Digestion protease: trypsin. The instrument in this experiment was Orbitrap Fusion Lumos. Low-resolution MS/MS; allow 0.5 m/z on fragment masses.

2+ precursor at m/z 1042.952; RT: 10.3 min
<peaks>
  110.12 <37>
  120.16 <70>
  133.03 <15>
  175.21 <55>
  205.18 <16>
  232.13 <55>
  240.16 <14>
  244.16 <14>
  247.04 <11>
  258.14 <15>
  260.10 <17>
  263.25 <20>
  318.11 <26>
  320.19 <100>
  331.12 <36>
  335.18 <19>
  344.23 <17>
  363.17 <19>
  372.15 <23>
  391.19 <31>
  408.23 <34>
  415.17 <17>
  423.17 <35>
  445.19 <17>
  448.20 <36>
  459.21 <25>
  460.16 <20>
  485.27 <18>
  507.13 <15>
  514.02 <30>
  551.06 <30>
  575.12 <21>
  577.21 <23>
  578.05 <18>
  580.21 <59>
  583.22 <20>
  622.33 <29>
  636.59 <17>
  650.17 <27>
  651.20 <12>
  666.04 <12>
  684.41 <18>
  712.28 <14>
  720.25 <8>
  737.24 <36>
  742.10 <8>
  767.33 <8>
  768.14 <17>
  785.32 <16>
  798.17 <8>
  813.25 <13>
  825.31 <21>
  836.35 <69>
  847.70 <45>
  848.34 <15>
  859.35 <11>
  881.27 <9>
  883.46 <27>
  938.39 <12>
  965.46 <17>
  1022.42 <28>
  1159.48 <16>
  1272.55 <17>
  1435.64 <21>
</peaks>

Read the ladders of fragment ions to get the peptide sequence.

The precursor, m/z 1042.952 with charge state 2+, has neutral mass 2083.889 Da.

In the y series, reading runs from the C-terminus and begins at water plus a proton (19.018):
y1 175.21: +156.19 = R
y2 335.18: +159.97 = C(+57.02)
y3 448.20: +113.02 = L/I
y4 577.21: +129.01 = E
y5 737.24: +160.03 = C(+57.02)
y6 836.35: +99.11 = V
y7 965.46: +129.11 = E
y8 1022.42: +56.96 = G
y9 1159.48: +137.06 = H
y10 1272.55: +113.07 = L/I
y11 1435.64: +163.09 = Y
Remainder from the last y ion to MH+: 649.26 = an unread stretch

Starting from a proton (1.007), the b series reads from the N-terminus:
b2 205.18: +204.17 = tentatively F + G, or G + M(+15.99), order unknown
b3 320.19: +115.01 = D
b4 391.19: +71.00 = A
b5 551.06: +159.87 = C(+57.02)
b6 650.17: +99.11 = V
b7 813.25: +163.08 = Y

From these steps alone: [gap 204.17]DAC[Carbamidomethyl]VYLHGEVC[Carbamidomethyl]ELC[Carbamidomethyl]R. L is written for L/I.

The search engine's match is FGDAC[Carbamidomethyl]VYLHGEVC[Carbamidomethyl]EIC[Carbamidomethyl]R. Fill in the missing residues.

- FG: calculated 204.090, observed 204.17
Peptide mass: 2083.891 Da (calculated).

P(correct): 0.99
Explained peaks: [(110.12, "Imm-H"), (175.21, "y1"), (205.18, "b2"), (318.11, "y2-NH3"), (320.19, "b3"), (335.18, "y2"), (363.17, "a4"), (391.19, "b4"), (448.20, "y3"), (551.06, "b5"), (577.21, "y4"), (580.21, "y9^2"), (622.33, "a6"), (650.17, "b6"), (651.20, "b6 M+1"), (720.25, "y5-NH3"), (737.24, "y5"), (785.32, "a7"), (813.25, "b7"), (836.35, "y6"), (847.70, "y13^2"), (883.46, "y14^2"), (965.46, "y7"), (1022.42, "y8"), (1159.48, "y9"), (1272.55, "y10"), (1435.64, "y11")]